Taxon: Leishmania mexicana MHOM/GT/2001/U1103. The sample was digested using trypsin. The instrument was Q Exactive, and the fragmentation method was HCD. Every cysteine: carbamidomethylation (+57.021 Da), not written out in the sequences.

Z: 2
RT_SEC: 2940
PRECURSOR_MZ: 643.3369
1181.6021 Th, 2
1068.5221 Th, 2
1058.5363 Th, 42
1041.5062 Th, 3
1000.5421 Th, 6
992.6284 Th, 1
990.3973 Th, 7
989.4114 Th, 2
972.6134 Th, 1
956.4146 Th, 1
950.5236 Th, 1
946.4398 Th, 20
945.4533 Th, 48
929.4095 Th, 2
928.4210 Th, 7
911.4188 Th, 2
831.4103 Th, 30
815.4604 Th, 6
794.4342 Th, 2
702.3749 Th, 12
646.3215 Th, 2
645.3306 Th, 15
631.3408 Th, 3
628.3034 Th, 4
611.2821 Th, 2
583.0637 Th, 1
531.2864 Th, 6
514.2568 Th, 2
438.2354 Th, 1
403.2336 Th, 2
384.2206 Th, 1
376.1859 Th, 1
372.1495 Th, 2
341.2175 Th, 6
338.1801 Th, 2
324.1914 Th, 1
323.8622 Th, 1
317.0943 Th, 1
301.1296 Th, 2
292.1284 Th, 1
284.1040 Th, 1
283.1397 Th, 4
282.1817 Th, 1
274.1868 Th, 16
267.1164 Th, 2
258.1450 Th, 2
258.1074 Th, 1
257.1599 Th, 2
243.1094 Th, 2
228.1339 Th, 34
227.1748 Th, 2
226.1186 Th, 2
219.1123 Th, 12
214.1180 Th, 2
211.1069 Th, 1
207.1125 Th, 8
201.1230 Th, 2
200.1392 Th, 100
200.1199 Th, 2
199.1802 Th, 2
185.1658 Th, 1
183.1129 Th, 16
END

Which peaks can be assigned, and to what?
274.19 → y2 +VR
403.23 → y3 +E
531.29 → y4 +Q
645.33 → y5 +N
831.41 → y6 +W
945.45 → y7 +N
1058.54 → y8 +I
228.13 → b2 +NI
341.22 → b3 +I
257.16 → y2-NH3
514.26 → y4-NH3
628.30 → y5-NH3
928.42 → y7-NH3
1041.51 → y8-NH3
211.11 → b2-NH3
324.19 → b3-NH3
438.24 → b4-NH3
200.14 → a2
199.18 → II-CO internal
227.17 → II internal
243.11 → NQ internal
258.11 → QE internal
301.13 → NW internal
372.15 → NQE internal

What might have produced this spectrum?
NIINWNQEVR - 0.99

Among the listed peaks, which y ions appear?
y2, y3, y4, y5, y6, y7 and y8.

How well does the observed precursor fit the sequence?
From the calculated m/z, 643.3360, an error of +1.4 ppm follows.

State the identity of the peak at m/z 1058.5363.
The peak at m/z 1058.5363 is the ion y8, which here means the last 8 residues (INWNQEVR), charge 1+.

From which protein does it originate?
C2 domain-containing protein (LMXM_14_1440, E9APZ2), residues 457 to 466.